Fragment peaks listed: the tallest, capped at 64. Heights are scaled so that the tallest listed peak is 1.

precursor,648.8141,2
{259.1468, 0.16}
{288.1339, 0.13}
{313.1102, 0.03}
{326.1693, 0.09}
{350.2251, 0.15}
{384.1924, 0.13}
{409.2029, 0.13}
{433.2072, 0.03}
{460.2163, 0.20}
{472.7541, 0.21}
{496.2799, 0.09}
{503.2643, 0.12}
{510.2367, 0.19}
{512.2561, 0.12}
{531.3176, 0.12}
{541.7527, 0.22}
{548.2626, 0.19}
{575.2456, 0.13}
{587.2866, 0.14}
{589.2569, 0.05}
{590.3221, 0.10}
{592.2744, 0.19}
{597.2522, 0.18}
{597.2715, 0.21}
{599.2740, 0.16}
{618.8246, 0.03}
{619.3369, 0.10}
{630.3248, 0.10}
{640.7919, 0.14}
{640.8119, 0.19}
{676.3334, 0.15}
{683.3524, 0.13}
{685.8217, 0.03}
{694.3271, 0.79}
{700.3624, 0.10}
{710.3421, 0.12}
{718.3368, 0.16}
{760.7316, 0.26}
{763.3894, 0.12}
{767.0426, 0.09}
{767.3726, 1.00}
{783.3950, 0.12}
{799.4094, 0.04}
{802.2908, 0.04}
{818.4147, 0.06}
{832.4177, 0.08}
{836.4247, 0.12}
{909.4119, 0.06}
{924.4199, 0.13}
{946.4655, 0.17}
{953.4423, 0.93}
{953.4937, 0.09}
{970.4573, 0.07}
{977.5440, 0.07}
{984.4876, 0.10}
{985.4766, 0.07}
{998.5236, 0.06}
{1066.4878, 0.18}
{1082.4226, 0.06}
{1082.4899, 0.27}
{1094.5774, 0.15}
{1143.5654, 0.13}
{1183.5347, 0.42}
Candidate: ITEWGLSYDGR (confidence 0.99)
PTMs: none
Formula: C58H85N15O19
Theoretical neutral mass: 1295.6146 Da
Precursor error: -0.7 ppm
Explained intensity: 40%
Bonds covered: 7 of 10
Protein: Topoisomerase-4 subunit A (SAMN05444388_105220, A0A1M5P390)
Position in protein: 182-192
Protein's organism: Flavobacterium johnsoniae
Labelled peaks: y4 510.2367, y5 597.2715, y6 710.3421, y7 767.3726, y7(2+) 384.1924, y8 953.4423, y9 1082.4899, y9(2+) 541.7527, y10 1183.5347, y10(2+) 592.2744, b5 587.2866, b6 700.3624, b3-H2O 326.1693, b4-H2O 512.2561

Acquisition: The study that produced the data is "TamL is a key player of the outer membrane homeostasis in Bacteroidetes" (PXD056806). Species: Flavobacterium johnsoniae. Sample details: medium: CYE medium. Protease: trypsin. Measurements were performed with timsTOF Pro as the instrument.